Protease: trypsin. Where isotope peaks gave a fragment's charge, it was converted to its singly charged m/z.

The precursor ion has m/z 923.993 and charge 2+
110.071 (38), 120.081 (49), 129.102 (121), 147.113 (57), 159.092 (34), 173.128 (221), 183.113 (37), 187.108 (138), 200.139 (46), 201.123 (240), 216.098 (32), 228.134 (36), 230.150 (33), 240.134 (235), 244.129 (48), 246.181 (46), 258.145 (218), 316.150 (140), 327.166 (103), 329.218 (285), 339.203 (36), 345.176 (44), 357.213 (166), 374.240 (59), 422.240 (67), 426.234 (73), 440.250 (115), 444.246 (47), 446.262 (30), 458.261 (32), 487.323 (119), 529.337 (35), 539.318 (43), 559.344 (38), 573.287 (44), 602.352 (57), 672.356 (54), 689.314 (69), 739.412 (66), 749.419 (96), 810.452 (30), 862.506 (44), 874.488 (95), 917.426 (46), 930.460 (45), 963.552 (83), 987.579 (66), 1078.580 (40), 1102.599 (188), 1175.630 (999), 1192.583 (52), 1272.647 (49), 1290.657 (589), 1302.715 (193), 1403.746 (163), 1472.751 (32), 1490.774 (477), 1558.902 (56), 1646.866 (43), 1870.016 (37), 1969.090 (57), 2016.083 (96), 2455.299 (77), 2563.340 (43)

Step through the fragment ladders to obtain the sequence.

Neutral mass 1845.971 Da (precursor m/z 923.993, 2+).

Stepping through the y ions from the C-terminus, beginning from water plus a proton (19.018):
y1 147.113: +128.095 = K
y2 246.181: +99.068 = V
y3 374.240: +128.059 = Q
y4 487.323: +113.083 = L/I
y5 602.352: +115.029 = D
y6 749.419: +147.067 = F
y7 862.506: +113.087 = L/I
y8 963.552: +101.046 = T
y9 1078.580: +115.028 = D
y10 1175.630: +97.050 = P
y11 1290.657: +115.027 = D
y12 1403.746: +113.089 = L/I
y13 1490.774: +87.028 = S
y? 1646.866: +156.092 = perhaps R, or G + V (order unknown)
Delta (MH+ - last y): 200.11 = perhaps L/I + S, or T + V (order unknown)

Reading from the N-terminal end, the b series starts at a proton (1.007):
b2 201.123: +200.116 = perhaps L/I + S, or T + V (order unknown)
b3 258.145: +57.022 = G
b4 357.213: +99.068 = V
b5 444.246: +87.033 = S
b7 672.356: +228.110 = perhaps D + L/I, or E + V, or M + P (order unknown)

The steps fix <200.116>GVSLDPDTLFDLQVK, where a mass stands for residues that they leave open. I and L are not distinguished.

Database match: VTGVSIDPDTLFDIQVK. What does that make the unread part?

VT weighs 200.116, for the gap of 200.116.
Whole peptide: calculated 1845.972 Da, measured 1845.971.

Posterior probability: 0.99
Peak annotations: y(10) 1175.630 | y(11) 1290.657 | y(13) 1490.774 | a(4) 329.218 | b(2) 201.123 | b(3)-H2O 240.134 | a(2) 173.128 | b(3) 258.145 | b(4) 357.213 | y(12) 1403.746 | internal-SID 316.150 | internal-VS 187.108 | y(1)-H2O 129.102 | y(4) 487.323 | y(6) 749.419 | y(8) 963.552 | b(5)-H2O 426.234 | internal-PDTLFD 689.314 | y(3) 374.240 | y(5) 602.352 | y(1) 147.113 | b(7) 672.356 | imm F 120.081 | y(11)-H2O 1272.647 | internal-GVS 244.129 | b(5) 444.246 | internal-QV-CO 200.139 | y(2) 246.181 | internal-TGVS 345.176 | y(7) 862.506 | y(15) 1646.866 | b(6)-H2O 539.318 | y(9) 1078.580 | b(2)-H2O 183.113 | b(4)-H2O 339.203 | internal-QV 228.134 | a(3) 230.150 | y(13)-H2O 1472.751